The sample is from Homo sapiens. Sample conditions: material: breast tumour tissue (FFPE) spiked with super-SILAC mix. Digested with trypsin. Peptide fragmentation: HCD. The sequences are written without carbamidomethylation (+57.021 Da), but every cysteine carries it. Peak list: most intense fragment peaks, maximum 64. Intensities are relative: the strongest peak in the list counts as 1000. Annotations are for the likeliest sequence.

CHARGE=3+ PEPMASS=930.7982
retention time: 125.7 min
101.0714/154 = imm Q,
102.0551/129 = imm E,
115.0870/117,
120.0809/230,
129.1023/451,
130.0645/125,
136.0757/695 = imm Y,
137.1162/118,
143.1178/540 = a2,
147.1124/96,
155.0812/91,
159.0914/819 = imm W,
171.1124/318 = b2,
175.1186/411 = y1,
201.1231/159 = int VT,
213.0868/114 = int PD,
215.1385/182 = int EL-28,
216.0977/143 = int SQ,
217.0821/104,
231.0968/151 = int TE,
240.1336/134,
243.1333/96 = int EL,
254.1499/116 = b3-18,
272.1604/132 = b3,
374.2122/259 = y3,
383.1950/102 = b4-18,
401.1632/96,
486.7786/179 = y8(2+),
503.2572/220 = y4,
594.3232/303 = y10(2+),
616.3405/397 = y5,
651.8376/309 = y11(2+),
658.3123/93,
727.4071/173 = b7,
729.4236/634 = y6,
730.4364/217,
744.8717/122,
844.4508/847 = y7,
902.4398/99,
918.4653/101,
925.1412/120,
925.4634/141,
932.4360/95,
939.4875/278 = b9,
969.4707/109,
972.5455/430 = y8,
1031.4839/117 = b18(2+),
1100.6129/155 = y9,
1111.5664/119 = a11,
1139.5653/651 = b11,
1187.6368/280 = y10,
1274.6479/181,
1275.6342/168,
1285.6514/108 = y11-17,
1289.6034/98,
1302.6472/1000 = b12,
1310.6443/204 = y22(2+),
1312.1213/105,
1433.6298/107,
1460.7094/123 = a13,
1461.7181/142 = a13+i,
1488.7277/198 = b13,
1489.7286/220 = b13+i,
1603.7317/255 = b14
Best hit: AVTELGRPDAEYWN[+0.9840]SQKDILEQAR
Match confidence: very high, 99%
PTMs: deamidation on N14
Formula: C121H188N34O42
Calculated mass: 2789.3620 Da
Mass error: +3.8 ppm
Intensity explained: 78%
Protein: HLA class II histocompatibility antigen, DRB1 beta chain (HLA-DRB1, P01911)
Species: Homo sapiens
Residues the ladder does not order: A1-V2, E4-R7, P8-D9, A10-E11, Q22-A23